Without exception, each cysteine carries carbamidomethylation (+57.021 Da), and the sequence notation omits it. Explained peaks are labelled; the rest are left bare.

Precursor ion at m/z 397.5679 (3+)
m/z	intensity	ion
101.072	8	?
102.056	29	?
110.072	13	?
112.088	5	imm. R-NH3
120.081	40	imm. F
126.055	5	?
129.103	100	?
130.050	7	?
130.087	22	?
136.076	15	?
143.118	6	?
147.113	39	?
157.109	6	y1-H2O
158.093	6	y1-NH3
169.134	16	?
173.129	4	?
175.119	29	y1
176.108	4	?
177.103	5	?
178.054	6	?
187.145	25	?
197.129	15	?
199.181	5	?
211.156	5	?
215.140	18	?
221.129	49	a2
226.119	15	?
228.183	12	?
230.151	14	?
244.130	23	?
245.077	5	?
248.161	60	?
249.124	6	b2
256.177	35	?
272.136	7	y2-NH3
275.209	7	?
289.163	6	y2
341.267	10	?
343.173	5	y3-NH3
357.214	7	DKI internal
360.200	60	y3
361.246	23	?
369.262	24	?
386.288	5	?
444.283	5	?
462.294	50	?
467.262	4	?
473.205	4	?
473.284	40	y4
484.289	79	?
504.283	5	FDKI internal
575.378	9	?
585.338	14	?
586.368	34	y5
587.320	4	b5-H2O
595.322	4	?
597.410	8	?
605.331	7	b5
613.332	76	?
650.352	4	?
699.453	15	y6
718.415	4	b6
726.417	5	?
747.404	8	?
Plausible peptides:
1. TFDKILIANR (99%)
Modified residues: none | Theoretical neutral mass: 1189.6819 Da | Error: -0.0 ppm | Share of listed intensity explained: 28% | From protein: Propionyl-CoA carboxylase alpha chain, mitochondrial (Pcca, Q91ZA3) | Residues: 58-67

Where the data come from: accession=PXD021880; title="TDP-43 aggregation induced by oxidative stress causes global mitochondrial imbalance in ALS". Source species: Mus musculus. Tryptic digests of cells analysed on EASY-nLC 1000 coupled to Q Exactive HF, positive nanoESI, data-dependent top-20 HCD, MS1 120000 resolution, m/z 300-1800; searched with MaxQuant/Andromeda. The proteins had been digested by trypsin. Data acquired on Q Exactive HF. Where isotope peaks gave a fragment's charge, it was converted to its singly charged m/z.